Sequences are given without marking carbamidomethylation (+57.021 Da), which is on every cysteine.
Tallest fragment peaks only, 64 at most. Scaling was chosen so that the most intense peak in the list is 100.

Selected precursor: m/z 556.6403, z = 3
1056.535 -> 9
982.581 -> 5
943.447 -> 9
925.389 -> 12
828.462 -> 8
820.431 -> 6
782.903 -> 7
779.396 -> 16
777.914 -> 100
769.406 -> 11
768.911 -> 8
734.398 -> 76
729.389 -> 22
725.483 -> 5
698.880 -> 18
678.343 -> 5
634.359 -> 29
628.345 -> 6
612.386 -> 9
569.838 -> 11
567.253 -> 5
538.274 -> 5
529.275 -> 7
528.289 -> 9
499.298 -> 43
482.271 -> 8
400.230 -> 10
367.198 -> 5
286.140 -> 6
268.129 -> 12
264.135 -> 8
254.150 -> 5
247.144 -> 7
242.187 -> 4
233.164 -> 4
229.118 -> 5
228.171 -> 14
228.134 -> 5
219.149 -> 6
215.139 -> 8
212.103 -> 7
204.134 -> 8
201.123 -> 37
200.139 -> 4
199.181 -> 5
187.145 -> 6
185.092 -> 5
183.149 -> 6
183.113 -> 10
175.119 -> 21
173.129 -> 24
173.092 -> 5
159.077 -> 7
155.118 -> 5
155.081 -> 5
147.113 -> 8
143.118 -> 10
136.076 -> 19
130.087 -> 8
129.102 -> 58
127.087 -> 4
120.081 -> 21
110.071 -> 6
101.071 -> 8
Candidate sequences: {"LSAEEREQLLPNLR": "99%"}
Chemical formula: C71H122N22O24
Calculated mass: 1666.9002 Da
Error: -0.7 ppm
Species: Equus caballus
Observed mass: 1666.899 Da
Order not fixed by the main ion series: R6-Q8, P11-L13
Ion assignments:
101.071 → Q immonium
159.077 → internal SA
173.129 → a_2
175.119 → y_1
183.113 → b_2-H2O
200.139 → internal NL-CO
201.123 → b_2
212.103 → internal PN
228.134 → internal NL
254.150 → b_3-H2O
482.271 → y_4-NH3
499.298 → y_4
569.838 → y_9++
612.386 → y_5
634.359 → y_10++
698.880 → y_11++
734.398 → y_12++
768.911 → y_13-H2O++
769.406 → y_13-NH3++
777.914 → y_13++
943.447 → b_8
1056.535 → b_9

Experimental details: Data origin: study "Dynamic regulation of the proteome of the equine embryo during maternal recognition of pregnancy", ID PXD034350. Species of origin: Equus caballus. Embryo samples concentrated on 10K Amicon filters, short SDS-PAGE, in-gel reduction, alkylation, LysC and trypsin digestion; nano-LC on a 50 cm C18 EasySpray column coupled to a Q Exactive HF-X, data-dependent acquisition, MaxQuant analysis. Experimental condition: material: embryo (conceptus). Enzyme used for proteolysis: trypsin. Frag. method: HCD.